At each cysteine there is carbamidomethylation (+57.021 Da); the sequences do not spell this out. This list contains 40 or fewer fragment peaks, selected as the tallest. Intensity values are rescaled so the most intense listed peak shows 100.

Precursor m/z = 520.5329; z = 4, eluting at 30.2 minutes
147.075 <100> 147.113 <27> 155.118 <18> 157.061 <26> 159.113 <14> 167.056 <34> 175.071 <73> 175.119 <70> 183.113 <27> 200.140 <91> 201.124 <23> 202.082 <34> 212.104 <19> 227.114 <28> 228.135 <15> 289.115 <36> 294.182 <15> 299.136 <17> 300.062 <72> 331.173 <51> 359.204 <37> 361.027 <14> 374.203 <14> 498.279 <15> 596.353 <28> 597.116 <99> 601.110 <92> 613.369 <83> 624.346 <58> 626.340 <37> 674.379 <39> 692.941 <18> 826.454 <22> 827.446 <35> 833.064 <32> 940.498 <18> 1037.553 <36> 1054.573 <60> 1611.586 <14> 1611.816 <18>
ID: SSNISSRPPVPNSLQRPSR - 90%
Chemical formula: C86H147N31O29
Calculated monoisotopic mass: 2078.0981 Da
Precursor mass error: +2.1 ppm
Share of listed intensity explained: 42%
Backbone bonds with an ion: 6 of 18
Species: Schistosoma mansoni
Observed mass: 2078.102 Da
Residues whose order the peaks leave open: I4-R7, P8-V10, P11-R16, P17-S18
Peak annotations:
147.075 <100>[a2] 147.113 <27>[unknown] 155.118 <18>[unknown] 157.061 <26>[b2-18] 159.113 <14>[unknown] 167.056 <34>[unknown] 175.071 <73>[b2] 175.119 <70>[y1] 183.113 <27>[unknown] 200.140 <91>[unknown] 201.124 <23>[unknown] 202.082 <34>[unknown] 212.104 <19>[unknown] 227.114 <28>[unknown] 228.135 <15>[unknown] 289.115 <36>[b3] 294.182 <15>[int(PPV)] 299.136 <17>[int(PNS)] 300.062 <72>[unknown] 331.173 <51>[int(SSR)] 359.204 <37>[y3] 361.027 <14>[unknown] 374.203 <14>[unknown] 498.279 <15>[y4-17] 596.353 <28>[unknown] 597.116 <99>[unknown] 601.110 <92>[unknown] 613.369 <83>[unknown] 624.346 <58>[unknown] 626.340 <37>[y5-17] 674.379 <39>[y12^2] 692.941 <18>[unknown] 826.454 <22>[y7-17] 827.446 <35>[unknown] 833.064 <32>[unknown] 940.498 <18>[y8-17] 1037.553 <36>[y9-17] 1054.573 <60>[y9] 1611.586 <14>[unknown] 1611.816 <18>[unknown]

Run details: Sample origin: Schistosoma mansoni. The digest was prepared with trypsin.